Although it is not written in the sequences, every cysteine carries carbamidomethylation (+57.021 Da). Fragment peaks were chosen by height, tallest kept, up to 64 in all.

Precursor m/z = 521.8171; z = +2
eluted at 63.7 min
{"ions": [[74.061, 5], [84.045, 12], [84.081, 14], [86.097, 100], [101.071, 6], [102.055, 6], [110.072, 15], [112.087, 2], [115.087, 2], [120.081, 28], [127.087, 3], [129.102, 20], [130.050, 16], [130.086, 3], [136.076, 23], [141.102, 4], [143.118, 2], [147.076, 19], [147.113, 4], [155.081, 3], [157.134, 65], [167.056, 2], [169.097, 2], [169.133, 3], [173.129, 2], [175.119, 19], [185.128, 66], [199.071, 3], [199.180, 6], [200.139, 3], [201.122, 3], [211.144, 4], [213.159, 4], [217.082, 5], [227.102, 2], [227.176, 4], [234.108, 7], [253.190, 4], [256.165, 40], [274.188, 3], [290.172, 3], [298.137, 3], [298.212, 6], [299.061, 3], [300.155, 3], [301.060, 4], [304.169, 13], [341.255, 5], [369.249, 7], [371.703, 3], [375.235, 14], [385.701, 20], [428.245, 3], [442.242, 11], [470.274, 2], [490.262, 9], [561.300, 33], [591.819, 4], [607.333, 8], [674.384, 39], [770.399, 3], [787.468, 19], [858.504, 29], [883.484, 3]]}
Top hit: ALALLADTVR
Match confidence: 0.99
Other candidates: nothing close
Chemical formula: C46H83N13O14 | Calculated monoisotopic mass: 1041.6182 Da | Precursor mass error: +1.3 ppm | Explained intensity: 62% | Bond coverage: 8 of 9 | Protein's organism: Myxococcus xanthus
Explained peaks:
74.061,immonium T
86.097,immonium L/I
112.087,immonium R-NH3
157.134,a2
173.129,int(TV-CO)
175.119,y1
185.128,b2
199.071,int(DT-H2O)
199.180,int(LL-CO)
201.122,int(TV)
217.082,int(DT)
227.176,int(LL)
256.165,b3
274.188,y2
298.212,int(LAL)
300.155,int(LAD)
341.255,a4
369.249,b4
375.235,y3
490.262,y4
561.300,y5
674.384,y6
787.468,y7
858.504,y8

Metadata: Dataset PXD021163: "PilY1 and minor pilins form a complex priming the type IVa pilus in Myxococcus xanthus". The sample material stems from Myxococcus xanthus DK 1622. Peptides were generated by digestion with trypsin. These spectra were measured on Q Exactive.